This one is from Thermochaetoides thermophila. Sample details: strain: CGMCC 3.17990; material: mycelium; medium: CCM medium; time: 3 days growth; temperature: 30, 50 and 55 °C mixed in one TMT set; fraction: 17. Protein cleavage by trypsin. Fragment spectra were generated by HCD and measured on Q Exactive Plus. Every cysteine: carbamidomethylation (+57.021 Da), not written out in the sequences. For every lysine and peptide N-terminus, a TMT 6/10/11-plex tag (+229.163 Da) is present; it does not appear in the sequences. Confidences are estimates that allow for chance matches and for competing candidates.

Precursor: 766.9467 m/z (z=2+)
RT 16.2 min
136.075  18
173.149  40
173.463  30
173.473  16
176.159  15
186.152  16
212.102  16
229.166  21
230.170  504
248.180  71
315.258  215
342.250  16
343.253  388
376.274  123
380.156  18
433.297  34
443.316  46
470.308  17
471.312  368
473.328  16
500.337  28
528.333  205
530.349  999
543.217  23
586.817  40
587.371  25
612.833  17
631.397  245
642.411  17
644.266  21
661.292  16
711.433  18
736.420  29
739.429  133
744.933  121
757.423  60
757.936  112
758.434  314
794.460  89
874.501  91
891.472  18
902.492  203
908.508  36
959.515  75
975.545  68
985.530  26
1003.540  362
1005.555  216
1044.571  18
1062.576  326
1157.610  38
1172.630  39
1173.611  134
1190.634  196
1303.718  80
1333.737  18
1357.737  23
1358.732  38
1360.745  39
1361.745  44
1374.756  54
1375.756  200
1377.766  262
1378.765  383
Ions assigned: 136.075 imm(Y) | 212.102 int. PN | 230.170 tag ion | 315.258 a1+ | 343.253 b1+ | 376.274 y1+ | 433.297 y2+ | 443.316 a2+ | 471.312 b2+ | 500.337 a3+ | 528.333 b3+ | 530.349 y3+ | 586.817 y9-H2O++ | 631.397 y4+ | 711.433 a5+ | 739.429 b5+ | 757.936 prec-H2O++ | 758.434 prec-NH3++ | 794.460 y5+ | 874.501 a6+ | 891.472 y6-NH3+ | 902.492 b6+ | 908.508 y6+ | 975.545 a7+ | 985.530 b7-H2O+ | 1003.540 b7+ | 1005.555 y7+ | 1044.571 y8-H2O+ | 1062.576 y8+ | 1157.610 b9+ | 1172.630 y9-H2O+ | 1173.611 y9-NH3+ | 1190.634 y9+
What it could be:
  IQGPNYTPGK - 0.99
PTMs: only the fixed ones; Molecular formula: C64[13C]8H115N15[15N]2O19; Calculated mass: 1531.8764 Da; Precursor mass error: +1.6 ppm; Explained intensity: 76%; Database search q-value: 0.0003; From protein: Elongation factor 2 (CTHT_0033570, G0S5T7); Position in protein: 415-424; Precursor neutral mass: 1531.879 Da; Order taken from the database: none